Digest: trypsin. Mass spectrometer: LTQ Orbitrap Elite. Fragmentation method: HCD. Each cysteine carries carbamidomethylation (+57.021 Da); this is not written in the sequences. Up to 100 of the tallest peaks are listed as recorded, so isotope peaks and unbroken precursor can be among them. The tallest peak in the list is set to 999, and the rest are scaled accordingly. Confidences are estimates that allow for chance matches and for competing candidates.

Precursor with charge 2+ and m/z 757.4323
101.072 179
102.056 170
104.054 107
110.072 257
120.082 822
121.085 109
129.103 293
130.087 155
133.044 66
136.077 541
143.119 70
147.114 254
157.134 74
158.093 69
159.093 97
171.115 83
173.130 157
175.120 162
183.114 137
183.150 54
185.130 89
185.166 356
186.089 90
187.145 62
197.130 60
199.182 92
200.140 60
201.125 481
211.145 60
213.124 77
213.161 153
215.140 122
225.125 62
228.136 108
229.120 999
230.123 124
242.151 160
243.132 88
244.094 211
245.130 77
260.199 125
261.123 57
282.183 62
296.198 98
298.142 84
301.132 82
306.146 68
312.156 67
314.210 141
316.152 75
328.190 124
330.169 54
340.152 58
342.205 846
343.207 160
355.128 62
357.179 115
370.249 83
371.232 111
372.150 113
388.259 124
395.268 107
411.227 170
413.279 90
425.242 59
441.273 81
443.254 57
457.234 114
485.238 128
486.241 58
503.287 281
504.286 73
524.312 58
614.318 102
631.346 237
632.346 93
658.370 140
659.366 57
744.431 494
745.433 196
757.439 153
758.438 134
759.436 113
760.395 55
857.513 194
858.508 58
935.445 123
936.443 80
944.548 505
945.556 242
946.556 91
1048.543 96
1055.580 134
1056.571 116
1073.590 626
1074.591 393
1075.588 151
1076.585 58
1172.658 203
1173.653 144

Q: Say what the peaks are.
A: 147.114 is y1 +K; 260.199 is y2 +I; 388.259 is y3 +Q; 503.287 is y4 +D; 631.346 is y5 +Q; 744.431 is y6 +L; 857.513 is y7 +I; 944.548 is y8 +S; 1073.590 is y9 +E; 1172.658 is y10 +V; 229.120 is b2 +LD; 342.205 is b3 +L; 441.273 is b4 +V; 129.103 is y1-H2O; 130.087 is y1-NH3; 370.249 is y3-H2O; 371.232 is y3-NH3; 614.318 is y5-NH3; 1055.580 is y9-H2O; 201.125 is a2; 314.210 is a3; 413.279 is a4; 185.166 is LV-CO internal; 213.161 is LV internal; 242.151 is LQ internal; 244.094 is QD internal; 298.142 is VES-H2O internal; 312.156 is ESI-H2O internal; 316.152 is VES internal; 328.190 is DLV internal; 330.169 is ESI internal; 357.179 is LQD internal; 443.254 is ESIL internal; 457.234 is DLVE internal; 485.238 is LQDQ internal; 101.072 is immonium Q; 102.056 is immonium E; 230.123 is b2 isotope; 343.207 is b3 isotope; 486.241 is LQDQ internal isotope; 504.286 is y4 isotope; 632.346 is y5 isotope; 745.433 is y6 isotope; 945.556 is y8 isotope; 946.556 is y8 2nd isotope; 1074.591 is y9 isotope; 1075.588 is y9 2nd isotope; 1076.585 is y9 3rd isotope; 1173.653 is y10 isotope

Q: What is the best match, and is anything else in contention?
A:
1) LDLVESILQDQIK (confidence 0.99)

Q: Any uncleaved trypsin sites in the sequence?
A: No missed cleavages.

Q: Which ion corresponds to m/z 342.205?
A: The ion at m/z 342.205 is b3, corresponding to the first 3 residues (LDL), charge 1+.

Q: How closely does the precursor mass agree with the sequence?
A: Taking 757.4272 as the calculated m/z, the error equals +6.7 ppm.